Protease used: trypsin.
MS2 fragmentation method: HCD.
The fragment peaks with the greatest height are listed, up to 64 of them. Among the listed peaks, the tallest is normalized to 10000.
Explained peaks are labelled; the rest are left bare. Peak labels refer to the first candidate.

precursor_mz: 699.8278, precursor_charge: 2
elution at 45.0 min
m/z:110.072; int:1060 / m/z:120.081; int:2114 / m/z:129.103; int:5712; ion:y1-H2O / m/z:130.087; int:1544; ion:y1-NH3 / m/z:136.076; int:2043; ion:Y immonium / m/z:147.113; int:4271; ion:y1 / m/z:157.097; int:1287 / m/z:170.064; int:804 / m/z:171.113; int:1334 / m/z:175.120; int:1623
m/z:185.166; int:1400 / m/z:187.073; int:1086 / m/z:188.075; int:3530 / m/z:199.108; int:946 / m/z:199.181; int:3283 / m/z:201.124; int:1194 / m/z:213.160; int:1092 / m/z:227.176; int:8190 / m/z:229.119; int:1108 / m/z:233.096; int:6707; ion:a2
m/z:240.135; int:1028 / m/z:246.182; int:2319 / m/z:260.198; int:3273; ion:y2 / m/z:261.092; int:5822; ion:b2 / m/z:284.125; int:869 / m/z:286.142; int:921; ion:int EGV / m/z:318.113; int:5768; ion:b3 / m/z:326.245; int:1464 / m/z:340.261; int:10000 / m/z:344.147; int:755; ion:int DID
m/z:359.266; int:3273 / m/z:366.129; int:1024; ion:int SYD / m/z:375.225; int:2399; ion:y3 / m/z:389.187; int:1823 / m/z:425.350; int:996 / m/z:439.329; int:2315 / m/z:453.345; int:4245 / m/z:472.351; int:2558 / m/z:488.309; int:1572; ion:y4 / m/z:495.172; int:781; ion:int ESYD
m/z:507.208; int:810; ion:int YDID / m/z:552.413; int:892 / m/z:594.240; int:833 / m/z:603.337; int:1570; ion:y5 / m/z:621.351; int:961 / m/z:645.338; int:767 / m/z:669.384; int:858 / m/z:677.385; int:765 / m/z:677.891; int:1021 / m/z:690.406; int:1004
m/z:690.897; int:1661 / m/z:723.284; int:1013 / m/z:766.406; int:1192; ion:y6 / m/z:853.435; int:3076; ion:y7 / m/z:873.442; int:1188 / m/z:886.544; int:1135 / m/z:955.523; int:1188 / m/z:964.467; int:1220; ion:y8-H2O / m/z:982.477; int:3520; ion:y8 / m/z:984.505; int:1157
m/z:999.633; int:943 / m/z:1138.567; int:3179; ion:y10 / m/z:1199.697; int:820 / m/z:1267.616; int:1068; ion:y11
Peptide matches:
1) MEGVESYDIDIK [high]
Mods: none
Calculated mass: 1397.6384 Da
Precursor mass error: +1.9 ppm
Backbone bonds with an ion: 11 of 11
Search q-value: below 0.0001
Residues whose order the peaks leave open: none